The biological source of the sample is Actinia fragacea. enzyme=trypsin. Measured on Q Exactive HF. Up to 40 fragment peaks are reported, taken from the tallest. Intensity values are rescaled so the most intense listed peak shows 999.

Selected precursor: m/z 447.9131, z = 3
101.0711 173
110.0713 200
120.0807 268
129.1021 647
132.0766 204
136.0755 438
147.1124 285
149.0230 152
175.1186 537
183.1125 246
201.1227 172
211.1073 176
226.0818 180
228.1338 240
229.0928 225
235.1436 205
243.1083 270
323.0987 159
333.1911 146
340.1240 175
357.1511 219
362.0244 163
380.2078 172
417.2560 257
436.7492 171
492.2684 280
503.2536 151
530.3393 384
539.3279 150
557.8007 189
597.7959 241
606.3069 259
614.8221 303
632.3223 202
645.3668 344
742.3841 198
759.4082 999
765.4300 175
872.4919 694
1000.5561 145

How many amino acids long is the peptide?
A total of 10 residues.

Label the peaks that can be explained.
175.1186,y1
759.4082,y5
380.2078,y5^2
872.4919,y6
436.7492,y6^2
1000.5561,y7
557.8007,y8^2
228.1338,b2
742.3841,y5-17
492.2684,y7-17^2
211.1073,b2-17
101.0711,a1
243.1083,int(NQ)
110.0713,immonium H
136.0755,immonium Y

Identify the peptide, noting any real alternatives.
{"QVNQIRQYHR": "90%"}